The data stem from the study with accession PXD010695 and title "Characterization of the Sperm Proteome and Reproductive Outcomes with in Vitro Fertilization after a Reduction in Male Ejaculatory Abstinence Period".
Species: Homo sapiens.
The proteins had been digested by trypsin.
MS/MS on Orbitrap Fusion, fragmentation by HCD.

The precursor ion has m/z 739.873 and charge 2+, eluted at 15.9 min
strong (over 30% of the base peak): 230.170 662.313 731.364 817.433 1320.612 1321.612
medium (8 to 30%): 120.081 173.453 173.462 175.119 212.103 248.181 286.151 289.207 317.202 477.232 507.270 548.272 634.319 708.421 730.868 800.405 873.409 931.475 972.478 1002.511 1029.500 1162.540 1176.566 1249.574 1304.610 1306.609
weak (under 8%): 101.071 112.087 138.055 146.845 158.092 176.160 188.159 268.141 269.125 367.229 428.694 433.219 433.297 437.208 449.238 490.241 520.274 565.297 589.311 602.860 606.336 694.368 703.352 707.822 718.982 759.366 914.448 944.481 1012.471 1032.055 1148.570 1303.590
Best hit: (tmt)-SC(cam)ANPNVGFQR (prob. 0.99)
Modifications: a TMT 6/10/11-plex tag on the N-terminus and carbamidomethylation on C2
Formula: C59[13C]4H100N19[15N]O19S
Matched intensity: 63%
Backbone bonds with an ion: 10 of 10
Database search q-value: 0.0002
Taxon: Homo sapiens
Measured neutral mass: 1477.731 Da
Order not fixed by the main ion series: none
Labelled peaks: 662.313 b4 | 817.433 y7 | 230.170 intact tag | 731.364 prec-NH3++ | 175.119 y1 | 873.409 b6 | 972.478 b7 | 1162.540 y10 | 548.272 b3 | 477.232 b2 | 1002.511 y9 | 317.202 b1 | 1029.500 b8 | 286.151 y2-NH3 | 730.868 prec-H2O++ | 931.475 y8 | 1176.566 b9 | 634.319 a4 | 507.270 y4 | 120.081 imm F | 212.103 int(NP) | 289.207 a1 | 800.405 y7-NH3 | 944.481 a7 | 520.274 a3 | 490.241 y4-NH3 | 449.238 a2 | 914.448 y8-NH3 | 606.336 y5 | 759.366 b5 | 703.352 y6-NH3 | 433.219 y3-NH3 | 101.071 imm Q | 589.311 y5-NH3 | 1148.570 a9 | 112.087 imm R-NH3 | 1012.471 b8-NH3 | 158.092 y1-NH3